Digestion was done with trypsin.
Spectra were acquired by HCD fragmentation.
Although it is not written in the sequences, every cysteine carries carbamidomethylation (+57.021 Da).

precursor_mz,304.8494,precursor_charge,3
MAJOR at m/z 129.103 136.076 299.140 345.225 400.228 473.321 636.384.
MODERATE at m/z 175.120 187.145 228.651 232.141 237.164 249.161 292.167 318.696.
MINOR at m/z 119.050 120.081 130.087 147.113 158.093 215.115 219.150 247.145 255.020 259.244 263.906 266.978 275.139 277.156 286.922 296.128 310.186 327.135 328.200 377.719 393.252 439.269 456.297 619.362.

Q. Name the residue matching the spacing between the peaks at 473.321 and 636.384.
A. The gap is 163.063, which matches tyrosine (Y), residue mass 163.063.

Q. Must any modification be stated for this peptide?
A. No, nothing to report.

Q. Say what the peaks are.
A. {"136.076": "imm(Y)", "158.093": "y1-NH3", "175.120": "y1", "215.115": "y2-NH3", "228.651": "y4-NH3^2", "232.141": "y2", "237.164": "y4^2", "249.161": "a2", "277.156": "b2", "292.167": "internal YK", "299.140": "internal YY-CO", "310.186": "y5-NH3^2", "318.696": "y5^2", "327.135": "internal YY", "328.200": "y3-NH3", "345.225": "y3", "400.228": "y6^2", "456.297": "y4-NH3", "473.321": "y4", "619.362": "y5-NH3", "636.384": "y5"}

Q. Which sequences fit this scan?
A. LYYKLGR, 0.99

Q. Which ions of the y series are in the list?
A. y1, y2, y3, y4, y5 and y6.

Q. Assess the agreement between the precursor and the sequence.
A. The theoretical m/z is 304.8482, which gives an error of +3.8 ppm.

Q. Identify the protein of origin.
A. Rhombotin-2 (LMO2, P25791), residues 71 to 77.